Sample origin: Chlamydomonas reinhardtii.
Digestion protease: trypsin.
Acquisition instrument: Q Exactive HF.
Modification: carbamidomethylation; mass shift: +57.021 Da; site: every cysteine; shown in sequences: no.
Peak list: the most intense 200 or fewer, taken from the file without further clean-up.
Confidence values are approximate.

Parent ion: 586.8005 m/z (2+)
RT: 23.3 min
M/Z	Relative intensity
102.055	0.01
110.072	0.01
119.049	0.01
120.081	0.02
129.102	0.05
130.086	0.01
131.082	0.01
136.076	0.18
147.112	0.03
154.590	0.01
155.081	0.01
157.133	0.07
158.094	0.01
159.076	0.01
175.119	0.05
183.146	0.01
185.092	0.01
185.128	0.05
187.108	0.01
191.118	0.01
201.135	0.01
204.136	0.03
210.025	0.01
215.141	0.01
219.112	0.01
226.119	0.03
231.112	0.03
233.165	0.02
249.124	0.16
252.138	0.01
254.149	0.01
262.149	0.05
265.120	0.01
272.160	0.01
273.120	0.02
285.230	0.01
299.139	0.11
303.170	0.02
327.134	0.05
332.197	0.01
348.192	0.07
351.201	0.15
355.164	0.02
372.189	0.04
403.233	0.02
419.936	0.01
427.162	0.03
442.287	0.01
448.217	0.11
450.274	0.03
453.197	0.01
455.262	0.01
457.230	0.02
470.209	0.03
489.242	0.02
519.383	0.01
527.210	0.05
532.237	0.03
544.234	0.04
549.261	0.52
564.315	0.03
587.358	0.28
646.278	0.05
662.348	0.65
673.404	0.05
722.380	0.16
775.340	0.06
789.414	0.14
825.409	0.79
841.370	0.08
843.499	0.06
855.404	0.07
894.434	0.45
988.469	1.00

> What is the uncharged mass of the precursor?
The value is 1171.586 Da, the product of (m/z − 1.00728) and 2.

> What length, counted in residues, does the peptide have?
Residues: 10.

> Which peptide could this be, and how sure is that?
1) AIYYITGESR - firm

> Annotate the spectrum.
y1 = 175.119, y2 = 262.149, y4 = 448.217, y5 = 549.261, y6 = 662.348, y7 = 825.409, y8 = 988.469, b2 = 185.128, b3 = 348.192, y1-NH3 = 158.094, y5-NH3 = 532.237, a2 = 157.133, internal TG-CO = 131.082, internal TG = 159.076, internal IT = 215.141, internal ITG-H2O = 254.149, internal ITG = 272.160, internal YY-CO = 299.139, internal YY = 327.134, Imm-E = 102.055, Imm-Y = 136.076